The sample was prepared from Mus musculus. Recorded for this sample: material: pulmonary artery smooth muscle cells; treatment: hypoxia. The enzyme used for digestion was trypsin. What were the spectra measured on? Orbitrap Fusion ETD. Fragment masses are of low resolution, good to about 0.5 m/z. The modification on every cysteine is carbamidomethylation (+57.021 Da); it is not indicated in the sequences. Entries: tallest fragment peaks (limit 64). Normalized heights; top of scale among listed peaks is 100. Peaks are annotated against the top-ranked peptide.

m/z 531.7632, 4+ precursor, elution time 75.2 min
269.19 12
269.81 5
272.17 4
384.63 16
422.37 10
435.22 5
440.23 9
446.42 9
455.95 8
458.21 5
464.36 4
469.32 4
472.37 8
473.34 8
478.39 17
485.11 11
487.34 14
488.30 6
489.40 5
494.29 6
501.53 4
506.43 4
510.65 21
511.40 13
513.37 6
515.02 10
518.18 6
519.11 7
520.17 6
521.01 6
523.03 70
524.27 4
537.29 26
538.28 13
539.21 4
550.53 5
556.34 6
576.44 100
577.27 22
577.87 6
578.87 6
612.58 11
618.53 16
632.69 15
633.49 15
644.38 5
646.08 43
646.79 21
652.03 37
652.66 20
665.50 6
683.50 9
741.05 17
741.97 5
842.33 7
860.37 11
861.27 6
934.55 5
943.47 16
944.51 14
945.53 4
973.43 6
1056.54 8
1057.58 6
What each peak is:
446.42 → y7(2+)
576.44 → y9(2+)
384.63 → y9(3+)
632.69 → y10(2+)
422.37 → y10(3+)
683.50 → y11(2+)
741.05 → y12(2+)
537.29 → y13(3+)
618.53 → y15(3+)
652.03 → y16(3+)
272.17 → b3
458.21 → b4
644.38 → b6
860.37 → b8
973.43 → b9
469.32 → y4-NH3
646.08 → y16-H2O(3+)
440.23 → b4-H2O
842.33 → b8-H2O
478.39 → b9-H2O(2+)
487.34 → b9(2+) or a5
861.27 → b8+i
Interpretation: GITWGEDTLMEYLENPKK
Confidence: very strong
Mods: none
Molecular formula: C95H146N22O31S
Share of listed intensity explained: 47%
Cleavages seen: 9 of 17
Protein's organism: Mus musculus
Observed mass: 2123.024 Da
Stretches of unproven order: G1-I2, M10-E11, Y12-K18